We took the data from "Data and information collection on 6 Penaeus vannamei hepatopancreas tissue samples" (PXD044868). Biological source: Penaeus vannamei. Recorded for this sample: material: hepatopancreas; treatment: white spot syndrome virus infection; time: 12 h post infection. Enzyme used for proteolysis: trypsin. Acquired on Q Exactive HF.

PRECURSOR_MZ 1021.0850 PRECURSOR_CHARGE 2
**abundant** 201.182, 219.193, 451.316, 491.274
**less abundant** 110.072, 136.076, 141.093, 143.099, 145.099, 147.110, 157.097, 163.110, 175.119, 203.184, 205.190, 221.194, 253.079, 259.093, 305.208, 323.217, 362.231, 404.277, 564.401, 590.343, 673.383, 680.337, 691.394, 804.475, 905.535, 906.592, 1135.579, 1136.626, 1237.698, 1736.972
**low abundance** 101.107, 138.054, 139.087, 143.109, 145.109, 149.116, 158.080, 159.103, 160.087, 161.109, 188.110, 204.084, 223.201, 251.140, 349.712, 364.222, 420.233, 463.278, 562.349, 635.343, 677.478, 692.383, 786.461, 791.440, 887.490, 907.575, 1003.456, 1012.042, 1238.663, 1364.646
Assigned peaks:
362.23 b1
451.32 y1
463.28 a2
491.27 b2
562.35 a3
564.40 y2
590.34 b3
673.38 b4-H2O
677.48 y3
691.39 b4
786.46 b5-H2O
804.48 b5
905.54 b6
906.59 y6
1135.58 b8
1136.63 y8
1237.70 y9
Candidate: (+304.21)-GEVTITN(+0.98)DGATILK(+304.21), 90%
Modifications: an iTRAQ 8-plex tag on the N-terminus, deamidation on N7 and an iTRAQ 8-plex tag on K14
Chemical formula: C75[13C]14H153N21[15N]2O30
Monoisotopic mass: 2040.1564 Da
Explained intensity: 36%
Backbone bonds with an ion: 10 of 13
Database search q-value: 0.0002
Protein match: T-complex protein 1 subunit delta (C7M84_016261, A0A423SNI6)
Position in protein: 60-73
Organism: Penaeus vannamei
Precursor neutral mass: 2040.155 Da
Order taken from the database: N7-D8, G9-T11